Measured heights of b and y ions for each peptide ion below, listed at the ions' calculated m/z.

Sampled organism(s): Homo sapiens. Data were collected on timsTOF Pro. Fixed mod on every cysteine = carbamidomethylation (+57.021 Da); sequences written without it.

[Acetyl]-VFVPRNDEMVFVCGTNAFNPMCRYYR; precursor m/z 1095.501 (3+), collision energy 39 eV
(500.248 49%)[b8^2]  (565.769 100%)[b9^2]
(999.489 58%)[b8]  (1077.987 38%)[y17^2]
(1130.530 40%)[b9]  (1143.507 96%)[y18^2]
(1306.582 10%)[y9]

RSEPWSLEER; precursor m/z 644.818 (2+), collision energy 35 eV
(304.162 100%)[y2]  (433.204 69%)[y3]
(546.288 52%)[y4]  (743.347 65%)[b6]
(856.431 36%)[b7]  (985.474 41%)[b8]
(1132.527 67%)[y9]

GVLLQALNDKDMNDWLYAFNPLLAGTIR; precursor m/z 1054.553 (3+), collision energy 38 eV
(383.265 34%)[b4]  (389.251 54%)[y3]
(420.769 6%)[y8^2]  (446.272 35%)[y4]
(477.790 100%)[y9^2]  (511.324 27%)[b5]
(517.309 59%)[y5]  (582.361 39%)[b6]
(586.843 67%)[y11^2]  (630.393 48%)[y6]
(668.375 72%)[y12^2]  (695.445 51%)[b7]
(724.917 61%)[y13^2]  (764.377 60%)[b14^2]
(840.530 29%)[y8]  (857.417 69%)[b15^2]
(913.959 67%)[b16^2]  (954.573 17%)[y9]
(995.491 48%)[b17^2]  (1031.009 57%)[b18^2]
(1055.525 68%)[y18^2]  (1101.641 34%)[y10]
(1104.543 67%)[b19^2]  (1161.565 80%)[b20^2]
(1172.679 32%)[y11]  (1335.742 38%)[y12]
(1390.197 66%)[y24^2]  (1412.720 45%)[b13]
(1448.826 13%)[y13]